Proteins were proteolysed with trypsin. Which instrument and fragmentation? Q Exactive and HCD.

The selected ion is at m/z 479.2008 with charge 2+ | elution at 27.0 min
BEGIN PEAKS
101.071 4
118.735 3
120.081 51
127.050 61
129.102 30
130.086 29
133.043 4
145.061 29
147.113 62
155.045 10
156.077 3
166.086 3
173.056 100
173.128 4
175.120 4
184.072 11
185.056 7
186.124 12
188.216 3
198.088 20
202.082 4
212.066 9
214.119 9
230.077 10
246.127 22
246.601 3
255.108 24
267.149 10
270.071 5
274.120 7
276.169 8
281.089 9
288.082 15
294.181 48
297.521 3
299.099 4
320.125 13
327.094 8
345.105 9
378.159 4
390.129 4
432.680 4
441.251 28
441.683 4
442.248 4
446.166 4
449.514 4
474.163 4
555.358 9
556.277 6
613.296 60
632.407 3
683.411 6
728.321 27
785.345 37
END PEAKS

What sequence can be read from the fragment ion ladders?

Taking the precursor at m/z 479.2008 with its charge of 2+, we get a neutral mass of 956.387 Da.

y ladder, read from the C-terminal end, beginning with water plus a proton (19.018):
y1 147.113: +128.095 = K
y2 294.181: +147.068 = F
y3 441.251: +147.070 = F
y4 556.277: +115.026 = D
y5 613.296: +57.019 = G
y6 728.321: +115.025 = D
y7 785.345: +57.024 = G
What remains between the final y ion and the whole peptide (MH+)? 172.05 = possibly D + G (order not shown)

b fragments, read from the N-terminus, starting with one proton (1.007):
b2 173.056: +172.049 = possibly D + G (order not shown)
b3 230.077: +57.021 = G
b4 345.105: +115.028 = D

Result: [172.049]GDGDFFK, incomplete where a mass is shown.

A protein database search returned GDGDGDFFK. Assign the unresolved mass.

GD weighs 172.048, for the gap of 172.049.
Calculated mass 956.388 Da; observed 956.387 Da.

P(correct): 99%
What each peak is: [(120.081, "imm. F"), (129.102, "y1-H2O"), (130.086, "y1-NH3"), (145.061, "a2"), (147.113, "y1"), (155.045, "b2-H2O"), (173.056, "b2"), (202.082, "a3"), (212.066, "b3-H2O"), (230.077, "b3"), (276.169, "y2-H2O"), (288.082, "int. DGD"), (294.181, "y2"), (320.125, "int. GDF"), (327.094, "b4-H2O"), (345.105, "b4"), (441.251, "y3"), (441.683, "y8-H2O 2+"), (556.277, "y4"), (613.296, "y5"), (728.321, "y6"), (785.345, "y7")]